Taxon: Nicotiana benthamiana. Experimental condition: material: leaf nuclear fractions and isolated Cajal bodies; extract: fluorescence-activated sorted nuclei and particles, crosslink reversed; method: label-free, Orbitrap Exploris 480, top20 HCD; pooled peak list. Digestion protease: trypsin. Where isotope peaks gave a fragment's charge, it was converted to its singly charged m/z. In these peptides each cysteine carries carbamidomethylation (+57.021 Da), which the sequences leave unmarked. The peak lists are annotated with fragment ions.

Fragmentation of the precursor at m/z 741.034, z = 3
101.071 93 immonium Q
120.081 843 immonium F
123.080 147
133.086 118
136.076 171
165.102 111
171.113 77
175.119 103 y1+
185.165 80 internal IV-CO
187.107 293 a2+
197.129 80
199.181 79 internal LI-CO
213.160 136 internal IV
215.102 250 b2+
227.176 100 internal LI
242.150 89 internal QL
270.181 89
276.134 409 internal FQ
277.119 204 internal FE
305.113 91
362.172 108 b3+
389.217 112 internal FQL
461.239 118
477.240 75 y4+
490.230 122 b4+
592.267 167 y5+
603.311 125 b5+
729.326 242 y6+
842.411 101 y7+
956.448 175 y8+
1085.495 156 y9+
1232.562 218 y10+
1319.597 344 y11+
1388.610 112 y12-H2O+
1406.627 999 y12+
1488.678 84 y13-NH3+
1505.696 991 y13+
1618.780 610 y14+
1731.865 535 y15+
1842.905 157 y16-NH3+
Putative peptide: DVFQLIVSSFENLHDQSSR
Confidence: 0.99
Other contenders: none
Modified residues: none; Elemental formula: C97H149N27O33; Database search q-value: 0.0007; Measured neutral mass: 2220.080 Da